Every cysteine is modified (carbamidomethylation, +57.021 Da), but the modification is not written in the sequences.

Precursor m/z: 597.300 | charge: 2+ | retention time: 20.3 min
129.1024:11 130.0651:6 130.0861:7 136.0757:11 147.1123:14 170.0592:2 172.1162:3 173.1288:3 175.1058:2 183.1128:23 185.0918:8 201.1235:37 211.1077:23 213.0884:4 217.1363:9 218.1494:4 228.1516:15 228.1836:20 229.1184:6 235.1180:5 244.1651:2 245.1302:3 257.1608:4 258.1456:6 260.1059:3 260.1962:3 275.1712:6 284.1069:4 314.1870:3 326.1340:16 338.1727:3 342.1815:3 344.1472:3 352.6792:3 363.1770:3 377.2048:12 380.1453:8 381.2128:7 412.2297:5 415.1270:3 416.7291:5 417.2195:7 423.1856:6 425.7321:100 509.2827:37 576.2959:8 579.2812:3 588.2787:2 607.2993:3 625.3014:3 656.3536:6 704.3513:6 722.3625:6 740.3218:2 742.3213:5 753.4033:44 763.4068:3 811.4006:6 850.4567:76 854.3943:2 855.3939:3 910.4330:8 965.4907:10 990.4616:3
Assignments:
129.1024,y1-18
130.0861,y1-17
147.1123,y1
185.0918,int DP-28
201.1235,a2
211.1077,b2-18
213.0884,int DP
229.1184,b2
235.1180,int PH
245.1302,int PF
257.1608,y2-18
258.1456,y2-17
275.1712,y2
326.1340,b3-18
342.1815,int PPF
344.1472,b3
363.1770,int PHQ
377.2048,y6^2
412.2297,y3
417.2195,y7-17^2
423.1856,b4-18
425.7321,y7^2
509.2827,y4
576.2959,int PPFPH
607.2993,int PFPHQ
656.3536,y5
704.3513,int PPFPHQ
753.4033,y6
850.4567,y7
965.4907,y8
Candidates:
1) EVDPPFPHQK: high, 99%
Modified residues: none; Molecular formula: C55H80N14O16; Theoretical neutral mass: 1192.5877 Da; Cleavages seen: 8 of 9; Residues whose order the peaks leave open: E1-V2

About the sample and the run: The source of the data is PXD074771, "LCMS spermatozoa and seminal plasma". Sample from Equus caballus. Sample conditions: material: seminal plasma. The digestion used trypsin. Instrument and fragmentation method: Q Exactive HF, HCD.